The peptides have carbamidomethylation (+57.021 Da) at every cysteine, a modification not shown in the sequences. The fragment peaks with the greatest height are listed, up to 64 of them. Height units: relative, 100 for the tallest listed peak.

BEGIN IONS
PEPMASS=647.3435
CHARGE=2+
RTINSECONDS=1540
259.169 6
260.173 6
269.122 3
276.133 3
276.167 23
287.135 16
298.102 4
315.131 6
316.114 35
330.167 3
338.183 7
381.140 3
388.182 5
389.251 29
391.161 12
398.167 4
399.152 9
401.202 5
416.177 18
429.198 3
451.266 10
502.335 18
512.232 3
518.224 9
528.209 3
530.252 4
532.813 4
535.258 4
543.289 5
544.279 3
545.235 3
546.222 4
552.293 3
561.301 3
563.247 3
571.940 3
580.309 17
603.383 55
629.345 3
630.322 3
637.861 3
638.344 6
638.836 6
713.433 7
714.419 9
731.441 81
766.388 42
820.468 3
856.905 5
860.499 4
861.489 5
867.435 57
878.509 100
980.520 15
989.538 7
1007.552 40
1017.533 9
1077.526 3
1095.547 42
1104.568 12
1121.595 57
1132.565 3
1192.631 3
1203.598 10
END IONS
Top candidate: TANEFQTLLTR [0.99]
PTMs: none; Intensity explained: 62%; Backbone bonds with an ion: 9 of 10; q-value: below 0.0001; Observed mass: 1292.672 Da; Stretches of unproven order: T10-R11
Peak labels: 269.122 = b3-H2O, 276.133 = int FQ, 276.167 = y2, 287.135 = b3, 315.131 = int ANE, 388.182 = a4, 389.251 = y3, 391.161 = int NEF, 398.167 = b4-H2O, 399.152 = b4-NH3, 416.177 = b4, 502.335 = y4, 545.235 = b5-H2O, 546.222 = b5-NH3, 552.293 = y9-H2O²⁺, 561.301 = y9²⁺, 563.247 = b5, 603.383 = y5, 638.344 = p-H2O²⁺, 638.836 = p-NH3²⁺, 713.433 = y6-H2O, 714.419 = y6-NH3, 731.441 = y6, 860.499 = y7-H2O, 861.489 = y7-NH3, 878.509 = y7, 989.538 = y8-H2O, 1007.552 = y8, 1104.568 = y9-NH3, 1121.595 = y9, 1192.631 = y10
Probably co-isolated: AEDLTWELYR [z=2] - 316.114 = b3, 338.183 = y2, 429.198 = b4, 451.266 = y3, 580.309 = y4, 766.388 = y5, 867.435 = y6, 980.520 = y7, 1095.547 = y8

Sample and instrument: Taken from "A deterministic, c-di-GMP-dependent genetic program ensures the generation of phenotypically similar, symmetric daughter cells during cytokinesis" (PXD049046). The sample comes from Myxococcus xanthus. Digest: trypsin. The spectra come from Orbitrap Exploris 480, and fragmentation was by HCD.